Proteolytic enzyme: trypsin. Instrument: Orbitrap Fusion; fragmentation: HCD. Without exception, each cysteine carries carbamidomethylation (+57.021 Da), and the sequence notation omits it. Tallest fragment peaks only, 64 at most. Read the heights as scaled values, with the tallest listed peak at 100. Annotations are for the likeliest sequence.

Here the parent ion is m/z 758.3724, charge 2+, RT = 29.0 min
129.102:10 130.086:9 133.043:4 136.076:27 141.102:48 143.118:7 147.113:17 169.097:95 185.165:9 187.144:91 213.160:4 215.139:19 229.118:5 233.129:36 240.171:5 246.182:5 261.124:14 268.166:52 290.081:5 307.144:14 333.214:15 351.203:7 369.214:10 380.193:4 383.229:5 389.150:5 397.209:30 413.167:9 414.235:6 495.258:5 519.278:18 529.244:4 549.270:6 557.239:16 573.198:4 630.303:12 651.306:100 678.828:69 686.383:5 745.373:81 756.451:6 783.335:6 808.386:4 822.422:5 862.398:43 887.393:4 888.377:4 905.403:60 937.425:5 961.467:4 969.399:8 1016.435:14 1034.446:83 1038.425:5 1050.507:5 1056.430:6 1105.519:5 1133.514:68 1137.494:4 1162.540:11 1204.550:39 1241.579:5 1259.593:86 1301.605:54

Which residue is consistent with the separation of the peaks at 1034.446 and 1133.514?
That is a gap of 99.068, so it matches valine (V) (residue mass 99.068).

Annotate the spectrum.
147.113: y1 +K | 246.182: y2 +V | 333.214: y3 +S | 519.278: y5 +GE | 745.373: y7 +PE | 905.403: y8 +C | 1034.446: y9 +E | 1133.514: y10 +V | 1204.550: y11 +A | 1301.605: y12 +P | 651.306: y12(2+) | 215.139: b2 +TL | 383.229: b4 +PA | 129.102: y1-H2O | 130.086: y1-NH3 | 887.393: y8-H2O | 888.377: y8-NH3 | 1016.435: y9-H2O | 187.144: a2 | 141.102: PA-CO internal | 169.097: PA internal | 229.118: VE internal | 268.166: PAV internal | 290.081: EC internal | 389.150: VEC internal | 397.209: PAVE internal | 413.167: PEGE internal | 557.239: PAVEC internal | 133.043: imm C(cam)

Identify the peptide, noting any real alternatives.
TLPAVECPEGESVK (0.99)